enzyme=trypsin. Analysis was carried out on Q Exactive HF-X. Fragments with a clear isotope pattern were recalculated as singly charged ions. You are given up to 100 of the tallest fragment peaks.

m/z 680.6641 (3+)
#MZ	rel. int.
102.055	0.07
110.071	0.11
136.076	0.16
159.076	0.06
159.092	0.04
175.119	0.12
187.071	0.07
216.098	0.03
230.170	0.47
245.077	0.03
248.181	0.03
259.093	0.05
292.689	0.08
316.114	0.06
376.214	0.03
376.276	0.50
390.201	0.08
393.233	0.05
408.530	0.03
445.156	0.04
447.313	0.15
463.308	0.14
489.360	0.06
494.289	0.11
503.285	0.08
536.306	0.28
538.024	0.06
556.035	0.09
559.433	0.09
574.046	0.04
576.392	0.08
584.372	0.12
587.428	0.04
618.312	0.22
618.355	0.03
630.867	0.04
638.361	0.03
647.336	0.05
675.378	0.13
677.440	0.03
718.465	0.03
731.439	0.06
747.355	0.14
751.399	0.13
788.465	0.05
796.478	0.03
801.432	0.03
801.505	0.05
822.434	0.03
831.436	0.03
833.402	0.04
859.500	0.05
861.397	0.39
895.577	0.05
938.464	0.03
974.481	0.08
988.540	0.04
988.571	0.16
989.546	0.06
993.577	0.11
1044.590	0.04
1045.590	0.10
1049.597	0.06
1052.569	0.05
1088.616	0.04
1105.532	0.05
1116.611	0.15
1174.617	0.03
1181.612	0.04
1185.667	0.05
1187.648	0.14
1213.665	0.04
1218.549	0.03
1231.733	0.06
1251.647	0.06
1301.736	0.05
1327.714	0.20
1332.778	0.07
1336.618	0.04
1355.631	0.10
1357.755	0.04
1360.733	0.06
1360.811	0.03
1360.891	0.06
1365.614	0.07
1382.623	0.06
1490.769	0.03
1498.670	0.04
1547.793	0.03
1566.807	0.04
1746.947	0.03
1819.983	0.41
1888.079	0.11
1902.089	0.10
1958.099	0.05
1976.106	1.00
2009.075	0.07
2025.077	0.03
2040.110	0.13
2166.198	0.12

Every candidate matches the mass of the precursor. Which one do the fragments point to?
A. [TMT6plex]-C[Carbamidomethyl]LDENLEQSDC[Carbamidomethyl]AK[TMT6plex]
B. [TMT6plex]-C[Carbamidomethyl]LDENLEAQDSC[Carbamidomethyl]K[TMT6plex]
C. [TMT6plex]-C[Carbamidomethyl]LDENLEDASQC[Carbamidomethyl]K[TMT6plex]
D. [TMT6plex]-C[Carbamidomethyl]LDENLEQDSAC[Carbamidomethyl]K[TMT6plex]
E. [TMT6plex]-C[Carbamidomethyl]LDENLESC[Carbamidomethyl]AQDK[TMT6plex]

Answer: C

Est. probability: 99%
Ion assignments: 376.276 [y1], 230.170 [tag ion], 861.397 [b5], 536.306 [y2], 618.312 [b3], 747.355 [b4], 751.399 [y4], 503.285 [b2], 974.481 [b6], 390.201 [b1], 102.055 [E immonium], 316.114 [internal EDA], 647.336 [y3-NH3], 833.402 [a5], 1218.549 [b8], 822.434 [y5]